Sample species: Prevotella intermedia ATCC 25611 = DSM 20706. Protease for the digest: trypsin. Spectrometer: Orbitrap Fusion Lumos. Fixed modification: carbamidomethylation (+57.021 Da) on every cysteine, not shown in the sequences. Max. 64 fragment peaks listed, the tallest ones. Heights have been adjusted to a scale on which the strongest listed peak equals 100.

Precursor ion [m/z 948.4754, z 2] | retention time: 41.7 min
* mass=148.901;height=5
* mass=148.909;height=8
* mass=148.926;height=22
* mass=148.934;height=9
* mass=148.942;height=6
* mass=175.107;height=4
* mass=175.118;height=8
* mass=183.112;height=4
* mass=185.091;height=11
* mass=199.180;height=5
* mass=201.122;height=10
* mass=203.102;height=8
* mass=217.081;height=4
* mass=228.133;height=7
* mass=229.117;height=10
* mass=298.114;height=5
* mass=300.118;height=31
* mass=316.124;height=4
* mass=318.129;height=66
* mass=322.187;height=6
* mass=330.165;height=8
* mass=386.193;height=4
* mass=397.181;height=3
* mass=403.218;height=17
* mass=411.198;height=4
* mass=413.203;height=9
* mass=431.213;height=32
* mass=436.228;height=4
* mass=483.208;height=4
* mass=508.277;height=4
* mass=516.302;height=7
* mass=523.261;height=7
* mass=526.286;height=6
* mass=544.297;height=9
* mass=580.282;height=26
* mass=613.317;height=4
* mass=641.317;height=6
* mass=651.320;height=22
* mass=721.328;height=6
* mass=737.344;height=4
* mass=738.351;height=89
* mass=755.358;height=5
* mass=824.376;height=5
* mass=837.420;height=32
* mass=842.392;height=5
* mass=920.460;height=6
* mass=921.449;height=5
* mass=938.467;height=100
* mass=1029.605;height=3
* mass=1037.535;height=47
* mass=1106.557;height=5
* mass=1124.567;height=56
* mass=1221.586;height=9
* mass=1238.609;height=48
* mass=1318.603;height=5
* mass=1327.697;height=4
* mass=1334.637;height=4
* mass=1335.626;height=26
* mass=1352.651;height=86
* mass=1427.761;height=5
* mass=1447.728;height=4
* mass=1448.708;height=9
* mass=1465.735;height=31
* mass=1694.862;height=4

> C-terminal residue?
Arginine, i.e. R.

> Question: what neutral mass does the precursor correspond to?
Taking the proton mass 1.00728 off the m/z and then multiplying by 2 gives 1894.936 Da.

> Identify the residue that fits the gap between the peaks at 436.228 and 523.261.
Delta = 87.033; match: serine (S) (residue mass 87.032).

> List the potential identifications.
1) TTDLLNNSVTVSAGSNFR (confident, 99%)

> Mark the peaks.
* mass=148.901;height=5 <?>
* mass=148.909;height=8 <?>
* mass=148.926;height=22 <?>
* mass=148.934;height=9 <?>
* mass=148.942;height=6 <?>
* mass=175.107;height=4 <a2+>
* mass=175.118;height=8 <y1+>
* mass=183.112;height=4 <int. VT-H2O>
* mass=185.091;height=11 <b2-H2O+>
* mass=199.180;height=5 <?>
* mass=201.122;height=10 <int. VT>
* mass=203.102;height=8 <b2+>
* mass=217.081;height=4 <int. TD>
* mass=228.133;height=7 <int. LN>
* mass=229.117;height=10 <int. DL>
* mass=298.114;height=5 <int. NNS-H2O>
* mass=300.118;height=31 <b3-H2O+>
* mass=316.124;height=4 <int. NNS>
* mass=318.129;height=66 <b3+>
* mass=322.187;height=6 <y2+>
* mass=330.165;height=8 <int. TDL>
* mass=386.193;height=4 <?>
* mass=397.181;height=3 <?>
* mass=403.218;height=17 <a4+>
* mass=411.198;height=4 <?>
* mass=413.203;height=9 <b4-H2O+>
* mass=431.213;height=32 <b4+>
* mass=436.228;height=4 <y3+>
* mass=483.208;height=4 <?>
* mass=508.277;height=4 <?>
* mass=516.302;height=7 <a5+>
* mass=523.261;height=7 <y4+>
* mass=526.286;height=6 <b5-H2O+>
* mass=544.297;height=9 <b5+>
* mass=580.282;height=26 <y5+>
* mass=613.317;height=4 <?>
* mass=641.317;height=6 <b6-NH3+>
* mass=651.320;height=22 <y6+>
* mass=721.328;height=6 <y7-NH3+>
* mass=737.344;height=4 <?>
* mass=738.351;height=89 <y7+>
* mass=755.358;height=5 <b7-NH3+>
* mass=824.376;height=5 <?>
* mass=837.420;height=32 <y8+>
* mass=842.392;height=5 <b8-NH3+>
* mass=920.460;height=6 <y9-H2O+>
* mass=921.449;height=5 <?>
* mass=938.467;height=100 <y9+>
* mass=1029.605;height=3 <?>
* mass=1037.535;height=47 <y10+>
* mass=1106.557;height=5 <y11-H2O+>
* mass=1124.567;height=56 <y11+>
* mass=1221.586;height=9 <y12-NH3+>
* mass=1238.609;height=48 <y12+>
* mass=1318.603;height=5 <?>
* mass=1327.697;height=4 <?>
* mass=1334.637;height=4 <y13-H2O+>
* mass=1335.626;height=26 <y13-NH3+>
* mass=1352.651;height=86 <y13+>
* mass=1427.761;height=5 <?>
* mass=1447.728;height=4 <y14-H2O+>
* mass=1448.708;height=9 <y14-NH3+>
* mass=1465.735;height=31 <y14+>
* mass=1694.862;height=4 <?>

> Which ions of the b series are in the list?
b2, b3, b4 and b5.